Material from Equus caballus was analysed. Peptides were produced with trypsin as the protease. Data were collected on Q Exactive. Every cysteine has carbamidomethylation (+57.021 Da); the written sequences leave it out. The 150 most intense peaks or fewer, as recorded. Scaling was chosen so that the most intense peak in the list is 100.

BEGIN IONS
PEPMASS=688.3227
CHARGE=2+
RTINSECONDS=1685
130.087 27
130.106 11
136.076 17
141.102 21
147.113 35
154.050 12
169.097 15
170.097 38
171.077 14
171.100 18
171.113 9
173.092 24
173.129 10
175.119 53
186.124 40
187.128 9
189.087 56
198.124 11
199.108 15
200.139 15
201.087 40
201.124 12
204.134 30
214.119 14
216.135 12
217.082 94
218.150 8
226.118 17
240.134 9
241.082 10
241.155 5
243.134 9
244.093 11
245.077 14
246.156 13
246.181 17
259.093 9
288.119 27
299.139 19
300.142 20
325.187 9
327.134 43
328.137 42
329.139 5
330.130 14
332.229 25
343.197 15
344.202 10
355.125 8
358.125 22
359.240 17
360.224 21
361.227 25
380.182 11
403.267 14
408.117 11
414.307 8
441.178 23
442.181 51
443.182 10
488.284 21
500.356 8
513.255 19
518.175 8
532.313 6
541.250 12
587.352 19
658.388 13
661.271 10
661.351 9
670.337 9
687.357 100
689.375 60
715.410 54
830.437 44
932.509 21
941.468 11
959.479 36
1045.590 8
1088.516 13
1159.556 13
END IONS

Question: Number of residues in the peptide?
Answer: Its length is 13 residues.

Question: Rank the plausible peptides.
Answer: SEAEEN[Deamidated]GAVEIAR
How sure: firm

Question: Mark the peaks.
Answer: 175.119 y1 +R | 246.156 y2 +A | 359.240 y3 +I | 488.284 y4 +E | 587.352 y5 +V | 658.388 y6 +A | 715.410 y7 +G | 830.437 y8 +N[Deamidated] | 959.479 y9 +E | 1088.516 y10 +E | 1159.556 y11 +A | 217.082 b2 +SE | 288.119 b3 +A | 941.468 y9-H2O | 189.087 a2 | 244.093 N[Deamidated]GA internal | 330.130 EAE internal

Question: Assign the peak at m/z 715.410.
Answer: The ion y7 accounts for m/z 715.410: the last 7 residues (GAVEIAR), charge 1+.

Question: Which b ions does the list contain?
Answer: b2 and b3.

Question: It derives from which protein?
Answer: Protein kinase cAMP-dependent type II regulatory subunit beta (PRKAR2B, A0A9L0TB81), residues 332 to 344; number of other genes with the same peptide: 1.

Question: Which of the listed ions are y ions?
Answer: y1, y2, y3, y4, y5, y6, y7, y8, y9, y10 and y11.